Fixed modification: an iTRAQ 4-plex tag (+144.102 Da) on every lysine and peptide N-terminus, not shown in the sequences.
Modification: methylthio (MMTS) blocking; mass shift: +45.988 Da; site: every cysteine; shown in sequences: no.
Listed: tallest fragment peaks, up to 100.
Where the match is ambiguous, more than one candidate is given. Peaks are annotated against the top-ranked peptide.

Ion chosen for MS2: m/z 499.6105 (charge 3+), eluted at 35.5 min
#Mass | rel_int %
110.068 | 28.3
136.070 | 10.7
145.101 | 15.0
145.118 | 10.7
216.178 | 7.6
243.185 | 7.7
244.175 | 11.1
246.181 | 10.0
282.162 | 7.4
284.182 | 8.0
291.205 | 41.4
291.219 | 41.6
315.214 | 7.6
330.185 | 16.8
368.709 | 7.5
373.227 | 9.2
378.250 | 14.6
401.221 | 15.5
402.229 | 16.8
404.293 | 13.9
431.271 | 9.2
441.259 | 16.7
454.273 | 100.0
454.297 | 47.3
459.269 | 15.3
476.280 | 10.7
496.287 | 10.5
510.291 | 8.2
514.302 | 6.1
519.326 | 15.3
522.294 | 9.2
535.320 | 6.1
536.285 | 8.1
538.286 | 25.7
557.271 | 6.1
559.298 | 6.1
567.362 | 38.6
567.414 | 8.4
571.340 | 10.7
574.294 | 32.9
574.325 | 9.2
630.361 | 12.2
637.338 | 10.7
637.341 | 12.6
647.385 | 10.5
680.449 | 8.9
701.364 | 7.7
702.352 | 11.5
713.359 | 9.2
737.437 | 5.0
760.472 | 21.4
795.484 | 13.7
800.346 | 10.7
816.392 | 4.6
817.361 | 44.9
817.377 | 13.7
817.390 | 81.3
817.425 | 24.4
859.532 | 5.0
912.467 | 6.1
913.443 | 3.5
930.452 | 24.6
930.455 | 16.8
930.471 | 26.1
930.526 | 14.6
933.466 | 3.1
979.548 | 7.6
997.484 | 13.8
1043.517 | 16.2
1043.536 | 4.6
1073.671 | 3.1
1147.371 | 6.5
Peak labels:
291.219: y1 +K
454.273: y2 +Y
567.362: y3 +L
284.182: y3^2
680.449: y4 +L
795.484: y5 +D
244.175: b1 +V
459.269: b3 +NT
574.294: b4 +D
702.352: b5 +Q
817.377: b6 +D
930.471: b7 +L
1043.536: b8 +L
441.259: b3-H2O
557.271: b4-NH3
800.346: b6-NH3
912.467: b7-H2O
913.443: b7-NH3
431.271: a3
Best candidate: VNTDQDLLYK - very high, 99%
Modified residues: only the fixed ones | Elemental formula: C61[13C]6H109N15[15N]2O21 | Share of listed intensity explained: 33% | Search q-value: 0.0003

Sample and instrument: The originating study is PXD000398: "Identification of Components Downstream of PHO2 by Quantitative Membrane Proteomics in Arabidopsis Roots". The sample analysed here came from Arabidopsis thaliana. Sample conditions: material: root; fraction: SCX fraction 48. The peptides come from proteins digested with trypsin. Source instrument: TripleTOF 5600.